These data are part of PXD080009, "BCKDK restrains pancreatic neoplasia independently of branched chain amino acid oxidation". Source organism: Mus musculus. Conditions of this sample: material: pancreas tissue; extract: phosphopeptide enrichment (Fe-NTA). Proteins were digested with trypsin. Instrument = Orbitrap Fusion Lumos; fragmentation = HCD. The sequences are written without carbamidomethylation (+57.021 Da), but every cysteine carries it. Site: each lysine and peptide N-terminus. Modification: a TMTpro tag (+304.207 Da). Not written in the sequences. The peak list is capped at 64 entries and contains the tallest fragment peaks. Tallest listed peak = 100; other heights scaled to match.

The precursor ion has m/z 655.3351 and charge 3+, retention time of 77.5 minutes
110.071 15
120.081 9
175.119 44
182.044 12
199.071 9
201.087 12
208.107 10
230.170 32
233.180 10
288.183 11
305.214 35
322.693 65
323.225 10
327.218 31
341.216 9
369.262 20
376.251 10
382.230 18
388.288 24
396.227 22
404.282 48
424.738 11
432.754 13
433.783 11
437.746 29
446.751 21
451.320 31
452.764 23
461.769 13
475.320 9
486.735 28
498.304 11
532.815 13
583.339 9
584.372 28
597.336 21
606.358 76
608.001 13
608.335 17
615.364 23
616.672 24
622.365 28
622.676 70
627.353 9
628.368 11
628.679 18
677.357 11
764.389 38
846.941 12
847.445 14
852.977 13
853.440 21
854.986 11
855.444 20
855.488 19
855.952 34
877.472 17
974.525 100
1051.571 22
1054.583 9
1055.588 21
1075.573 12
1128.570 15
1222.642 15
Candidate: RNS(+79.97)FTPLSSSNTIR
Confidence in the match: confident
Formula: C74[13C]7H136N23[15N]2O29P | Explained intensity: 35% | Cleavages seen: 8 of 13 | Precursor neutral mass: 1962.983 Da | Stretches of unproven order: R1-N2, S9-I13
Ion assignments:
110.071 15 unknown
120.081 9 imm F
175.119 44 y1
182.044 12 unknown
199.071 9 unknown
201.087 12 unknown
208.107 10 unknown
230.170 32 unknown
233.180 10 unknown
288.183 11 b2^2
305.214 35 cleaved tag
322.693 65 b3-H3PO4^2
323.225 10 unknown
327.218 31 unknown
341.216 9 unknown
369.262 20 unknown
376.251 10 unknown
382.230 18 unknown
388.288 24 unknown
396.227 22 b4-H3PO4^2
404.282 48 unknown
424.738 11 unknown
432.754 13 unknown
433.783 11 unknown
437.746 29 unknown
446.751 21 b5-H3PO4^2
451.320 31 unknown
452.764 23 unknown
461.769 13 unknown
475.320 9 unknown
486.735 28 b5-H2O^2
498.304 11 unknown
532.815 13 unknown
583.339 9 unknown
584.372 28 unknown
597.336 21 unknown
606.358 76 unknown
608.001 13 unknown
608.335 17 unknown
615.364 23 unknown
616.672 24 unknown
622.365 28 unknown
622.676 70 p-H3PO4^3
627.353 9 unknown
628.368 11 unknown
628.679 18 unknown
677.357 11 y6
764.389 38 y7
846.941 12 unknown
847.445 14 unknown
852.977 13 unknown
853.440 21 unknown
854.986 11 unknown
855.444 20 unknown
855.488 19 unknown
855.952 34 unknown
877.472 17 y8
974.525 100 y9
1051.571 22 unknown
1054.583 9 unknown
1055.588 21 unknown
1075.573 12 y10
1128.570 15 unknown
1222.642 15 y11